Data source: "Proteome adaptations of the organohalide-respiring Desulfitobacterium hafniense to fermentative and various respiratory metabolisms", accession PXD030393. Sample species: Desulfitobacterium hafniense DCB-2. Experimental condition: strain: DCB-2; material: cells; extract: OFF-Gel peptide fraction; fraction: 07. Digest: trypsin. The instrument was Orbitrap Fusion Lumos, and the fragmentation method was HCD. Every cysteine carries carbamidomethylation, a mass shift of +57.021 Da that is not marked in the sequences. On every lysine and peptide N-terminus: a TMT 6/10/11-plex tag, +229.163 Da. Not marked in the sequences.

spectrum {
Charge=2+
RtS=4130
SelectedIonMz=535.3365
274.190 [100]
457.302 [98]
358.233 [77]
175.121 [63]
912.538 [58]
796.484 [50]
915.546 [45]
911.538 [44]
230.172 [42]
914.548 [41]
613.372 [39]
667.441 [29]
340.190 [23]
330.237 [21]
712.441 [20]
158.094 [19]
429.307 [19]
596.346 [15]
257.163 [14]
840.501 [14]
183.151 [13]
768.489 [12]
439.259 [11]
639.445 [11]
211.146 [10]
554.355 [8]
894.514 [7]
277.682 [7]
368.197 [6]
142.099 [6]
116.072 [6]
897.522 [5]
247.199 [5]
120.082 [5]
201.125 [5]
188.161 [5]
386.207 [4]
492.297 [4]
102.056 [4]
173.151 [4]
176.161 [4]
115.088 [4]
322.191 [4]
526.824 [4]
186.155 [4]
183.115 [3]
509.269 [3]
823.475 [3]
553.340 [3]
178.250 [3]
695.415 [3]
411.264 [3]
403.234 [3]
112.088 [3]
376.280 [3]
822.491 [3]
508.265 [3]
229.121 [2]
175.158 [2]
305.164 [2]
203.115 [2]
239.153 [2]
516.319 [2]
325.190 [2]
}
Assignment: QVPIEVR (confidence 99%)
PTMs: only the fixed ones
Elemental formula: C45[13C]4H85N12[15N]O13
Intensity explained: 70%
Cleavages seen: 6 of 6
Source protein: Small ribosomal subunit protein uS7 (rpsG, B8G1W2)
Position in protein: 86-92
Cleavage: one end was not made by the enzyme
Residues the ladder does not order: none
Ion assignments:
  175.121 y1
  274.190 y2
  403.234 y3
  516.319 y4
  613.372 y5
  712.441 y6
  358.233 b1
  457.302 b2
  554.355 b3
  667.441 b4
  796.484 b5
  158.094 y1-NH3
  257.163 y2-NH3
  386.207 y3-NH3
  596.346 y5-NH3
  695.415 y6-NH3
  330.237 a1
  429.307 a2
  639.445 a4
  768.489 a5
  526.824 p-NH3++
  183.151 internal PI-CO
  201.125 internal EV-CO
  211.146 internal PI
  229.121 internal EV
  340.190 internal PIE
  439.259 internal VPIE
  102.056 immonium E
  112.088 immonium R-NH3
  230.172 cleaved tag